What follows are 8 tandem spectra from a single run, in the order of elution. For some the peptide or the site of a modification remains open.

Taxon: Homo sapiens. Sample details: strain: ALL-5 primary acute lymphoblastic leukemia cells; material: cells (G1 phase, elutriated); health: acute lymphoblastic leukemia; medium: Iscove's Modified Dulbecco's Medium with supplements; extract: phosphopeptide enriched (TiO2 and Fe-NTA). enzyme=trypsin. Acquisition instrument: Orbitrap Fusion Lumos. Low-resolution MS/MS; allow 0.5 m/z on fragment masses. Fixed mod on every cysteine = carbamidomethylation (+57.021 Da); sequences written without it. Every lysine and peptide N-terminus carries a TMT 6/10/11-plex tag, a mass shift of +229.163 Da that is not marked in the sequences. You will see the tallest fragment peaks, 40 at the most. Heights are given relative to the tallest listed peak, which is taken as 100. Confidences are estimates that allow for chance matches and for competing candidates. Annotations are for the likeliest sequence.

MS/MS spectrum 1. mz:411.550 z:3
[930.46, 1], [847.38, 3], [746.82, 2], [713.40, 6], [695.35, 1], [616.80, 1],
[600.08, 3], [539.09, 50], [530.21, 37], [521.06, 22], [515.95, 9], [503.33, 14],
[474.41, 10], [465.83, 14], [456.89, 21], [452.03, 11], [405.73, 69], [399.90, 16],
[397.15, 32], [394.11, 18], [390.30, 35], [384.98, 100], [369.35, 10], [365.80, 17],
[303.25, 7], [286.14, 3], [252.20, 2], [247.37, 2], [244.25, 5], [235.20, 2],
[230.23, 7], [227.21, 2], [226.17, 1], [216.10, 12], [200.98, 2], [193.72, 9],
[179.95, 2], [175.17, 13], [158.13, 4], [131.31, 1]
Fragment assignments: 175.17 [y1 +R]; 303.25 [y2 +Q]; 390.30 [y3 +S]; 503.33 [y4 +L]; 847.38 [y6 +TY(+79.97)]; 193.72 [b1^2 +R]; 244.25 [b2^2 +T]; 365.80 [b3^2 +Y(+79.97)]; 930.46 [b5 +LS]; 465.83 [b5^2]; 530.21 [b6^2 +Q]; 158.13 [y1-17]; 286.14 [y2-17]; 713.40 [b3-17]; 456.89 [b5-18^2]; 521.06 [b6-18^2]; 405.73 [precursor-18^3]
First choice: RTY(+79.97)LSQR
Reliability: 0.98
Neutral mass: 1231.628 Da

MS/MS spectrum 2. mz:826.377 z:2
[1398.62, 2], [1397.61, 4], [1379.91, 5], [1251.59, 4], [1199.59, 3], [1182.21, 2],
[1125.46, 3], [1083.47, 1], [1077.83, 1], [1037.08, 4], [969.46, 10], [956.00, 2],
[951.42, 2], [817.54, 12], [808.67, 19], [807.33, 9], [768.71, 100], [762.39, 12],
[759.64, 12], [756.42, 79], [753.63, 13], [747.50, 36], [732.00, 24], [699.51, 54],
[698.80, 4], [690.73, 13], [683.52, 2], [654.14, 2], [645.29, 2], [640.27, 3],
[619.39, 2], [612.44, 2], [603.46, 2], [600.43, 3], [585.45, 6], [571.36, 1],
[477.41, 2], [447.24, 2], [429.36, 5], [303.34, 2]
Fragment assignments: 303.34 [y2 +QR]; 683.52 [y5 +RGS(+79.97)]; 640.27 [b3 +SCY]; 753.63 [b4 +L]; 969.46 [b6 +SE]; 1125.46 [b7 +R]; 429.36 [y4-98]; 585.45 [y5-98]; 951.42 [b6-18]; 1251.59 [b9-98]; 690.73 [b10-98^2]; 817.54 [precursor-18^2]
First choice: SCYLSERGS(+79.97)QR
Reliability: 0.80
Close rivals: SCYLS(+79.97)ERGSQR - 0.05
The fragments leave the site open.
Neutral mass: 1650.739 Da

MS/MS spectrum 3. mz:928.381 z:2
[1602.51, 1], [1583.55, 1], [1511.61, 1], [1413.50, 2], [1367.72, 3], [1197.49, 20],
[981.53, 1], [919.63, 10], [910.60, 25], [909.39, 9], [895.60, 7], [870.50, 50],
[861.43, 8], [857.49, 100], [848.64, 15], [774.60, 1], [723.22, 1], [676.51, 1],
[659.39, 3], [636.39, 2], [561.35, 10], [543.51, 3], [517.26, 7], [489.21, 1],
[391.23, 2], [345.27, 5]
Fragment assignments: 391.23 [y3 +SER]; 659.39 [y5 +TS(+79.97)]; 345.27 [b1 +D]; 636.39 [b4 +SGF]; 981.53 [b8]; 1197.49 [b10 +TD]; 561.35 [y5-98]; 676.51 [y6-98]; 1413.50 [y14-98]; 1583.55 [b14-98]; 919.63 [precursor-18^2]
First choice: DSGFSSGNTDTS(+79.97)SER
Reliability: 0.70
Close rivals: DSGFSSGNTDTSS(+79.97)ER - 0.15; DSGFSSGNTDT(+79.97)SSER - 0.10
The fragments leave the site open.
Neutral mass: 1854.747 Da

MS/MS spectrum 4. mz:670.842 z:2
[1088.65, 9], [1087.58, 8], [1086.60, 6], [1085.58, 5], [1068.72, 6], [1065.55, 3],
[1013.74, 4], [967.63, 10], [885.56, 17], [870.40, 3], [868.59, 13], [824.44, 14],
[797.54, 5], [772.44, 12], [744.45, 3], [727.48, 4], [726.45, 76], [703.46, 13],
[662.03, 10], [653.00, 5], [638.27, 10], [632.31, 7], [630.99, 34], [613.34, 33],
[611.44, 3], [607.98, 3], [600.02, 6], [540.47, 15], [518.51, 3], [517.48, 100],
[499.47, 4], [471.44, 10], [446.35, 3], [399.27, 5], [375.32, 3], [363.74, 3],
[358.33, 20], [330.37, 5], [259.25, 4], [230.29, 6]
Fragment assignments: 375.32 [y3 +VTR]; 446.35 [y4 +A]; 517.48 [y5 +A]; 632.31 [y6 +D]; 703.46 [y7 +A]; 870.40 [y8 +S(+79.97)]; 358.33 [b1 +Q]; 471.44 [b2 +L]; 638.27 [b3 +S(+79.97)]; 824.44 [b5 +AD]; 1065.55 [b8 +AAV]; 499.47 [y5-18]; 772.44 [y8-98]; 885.56 [y9-98]; 540.47 [b3-98]; 611.44 [b4-98]; 726.45 [b5-98]; 797.54 [b6-98]; 868.59 [b7-98]; 967.63 [b8-98]; 1068.72 [b9-98]; 330.37 [a1]; 662.03 [precursor-18^2]; 518.51 [y5 M+1]; 727.48 [b5-98 M+1]
First choice: QLS(+79.97)ADAAVTR
Reliability: 0.99
Neutral mass: 1339.669 Da

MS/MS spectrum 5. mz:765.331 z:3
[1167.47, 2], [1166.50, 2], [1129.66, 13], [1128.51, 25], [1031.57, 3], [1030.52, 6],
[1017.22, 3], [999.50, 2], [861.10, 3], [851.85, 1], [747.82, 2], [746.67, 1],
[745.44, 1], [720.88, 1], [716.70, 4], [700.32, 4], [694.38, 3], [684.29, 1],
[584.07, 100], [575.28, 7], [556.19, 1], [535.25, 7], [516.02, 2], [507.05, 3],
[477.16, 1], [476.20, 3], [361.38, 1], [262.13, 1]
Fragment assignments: 262.13 [y2 +SR]; 476.20 [y4 +DV]; 575.28 [y5 +V]; 1166.50 [y10]; 584.07 [y10^2]; 745.44 [b6]; 999.50 [b8 +S(+79.97)S]; 1128.51 [b9 +E]; 1017.22 [b17^2]; 1030.52 [b9-98]; 516.02 [b9-98^2]; 861.10 [b15-98^2]; 477.16 [y4 M+1]; 1031.57 [b9-98 M+1]; 1129.66 [b9 M+1]; 1167.47 [y10 M+1]
First choice: TVNSGGS(+79.97)SEPS(+79.97)PTEVDVSR
Reliability: 0.45
Close rivals: TVNS(+79.97)GGSSEPS(+79.97)PTEVDVSR - 0.15; TVNSGGSS(+79.97)EPS(+79.97)PTEVDVSR - 0.10; T(+79.97)VNSGGSSEPS(+79.97)PTEVDVSR - 0.05
The fragments leave the site open.
Neutral mass: 2292.971 Da

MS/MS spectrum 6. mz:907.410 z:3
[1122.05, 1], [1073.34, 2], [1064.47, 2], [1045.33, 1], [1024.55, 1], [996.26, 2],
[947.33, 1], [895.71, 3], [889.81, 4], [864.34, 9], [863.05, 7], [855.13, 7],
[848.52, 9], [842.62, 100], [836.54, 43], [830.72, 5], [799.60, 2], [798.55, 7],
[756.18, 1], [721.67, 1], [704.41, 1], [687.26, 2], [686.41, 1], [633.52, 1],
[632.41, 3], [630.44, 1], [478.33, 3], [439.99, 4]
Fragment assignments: 478.33 [y3 +FRR]; 439.99 [y7^2]; 687.26 [y11^2]; 632.41 [b4]; 798.55 [b6-98]; 895.71 [b7-98]; 864.34 [y14^2 or b13^2]; 633.52 [b4 M+1]; 799.60 [b6-98 M+1]
First choice: LSTTPS(+79.97)PTSS(+79.97)LHEDGVEDFRR
Reliability: 0.45
Close rivals: LSTTPS(+79.97)PTS(+79.97)SLHEDGVEDFRR - 0.25; LSTTPS(+79.97)PT(+79.97)SSLHEDGVEDFRR - 0.10; LSTTPSPTS(+79.97)S(+79.97)LHEDGVEDFRR - 0.05
The fragments leave the site open.
Neutral mass: 2719.208 Da

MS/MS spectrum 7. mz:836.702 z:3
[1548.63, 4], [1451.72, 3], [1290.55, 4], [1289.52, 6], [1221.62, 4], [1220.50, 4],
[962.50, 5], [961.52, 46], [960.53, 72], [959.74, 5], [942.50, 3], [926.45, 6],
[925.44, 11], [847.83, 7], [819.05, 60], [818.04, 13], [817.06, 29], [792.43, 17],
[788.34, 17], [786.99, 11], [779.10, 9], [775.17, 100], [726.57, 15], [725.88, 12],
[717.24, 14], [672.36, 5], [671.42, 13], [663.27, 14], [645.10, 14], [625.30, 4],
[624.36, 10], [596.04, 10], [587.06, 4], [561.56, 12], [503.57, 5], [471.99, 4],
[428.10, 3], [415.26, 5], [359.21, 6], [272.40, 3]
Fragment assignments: 272.40 [y2 +PR]; 359.21 [y3 +S]; 671.42 [y6 +PQS]; 925.44 [y8 +SS(+79.97)]; 561.56 [y10^2 +PV]; 645.10 [y11^2 +S(+79.97)]; 1451.72 [y12 +Y]; 726.57 [y12^2]; 1548.63 [y13 +P]; 775.17 [y13^2]; 663.27 [b3 +CIC]; 960.53 [b6 +PSL]; 792.43 [b11^2]; 596.04 [y11-98^2]; 717.24 [y12-18^2]; 725.88 [y13-98^2]; 942.50 [b6-18]; 786.99 [b12-98^2]; 672.36 [y6 M+1]; 961.52 [b6 M+1]
First choice: CICPSLPYS(+79.97)PVSS(+79.97)PQSSPR
Reliability: 0.95
Neutral mass: 2507.084 Da

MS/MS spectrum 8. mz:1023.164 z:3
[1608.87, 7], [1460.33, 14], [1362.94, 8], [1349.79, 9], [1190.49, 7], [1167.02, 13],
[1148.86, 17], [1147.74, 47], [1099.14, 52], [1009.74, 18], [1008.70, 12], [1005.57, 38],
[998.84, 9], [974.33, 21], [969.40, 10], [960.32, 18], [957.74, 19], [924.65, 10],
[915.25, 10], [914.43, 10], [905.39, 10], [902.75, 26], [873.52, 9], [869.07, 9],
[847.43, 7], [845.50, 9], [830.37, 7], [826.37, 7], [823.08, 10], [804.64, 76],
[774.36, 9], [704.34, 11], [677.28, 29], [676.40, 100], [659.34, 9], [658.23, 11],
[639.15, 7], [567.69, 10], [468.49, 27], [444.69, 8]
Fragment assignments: 704.34 [y6]; 914.43 [y8 +PL]; 804.64 [y15^2]; 902.75 [y17^2 +PV]; 1099.14 [y20^2 +PES(+79.97)]; 1147.74 [y21^2 +P]; 1362.94 [y24^2 +S(+79.97)YT]; 774.36 [b4]; 1460.33 [b10]; 823.08 [b12^2 +PS]; 847.43 [y23-18^3]; 676.40 [b4-98]; 974.33 [b15-18^2]; 1349.79 [b23-98^2]; 677.28 [b4-98 M+1]
First choice: IS(+79.97)YTPPES(+79.97)PVPSYASSTPLHVPVPR
Reliability: 0.60
Close rivals: ISYT(+79.97)PPES(+79.97)PVPSYASSTPLHVPVPR - 0.30
The fragments leave the site open.
Neutral mass: 3066.470 Da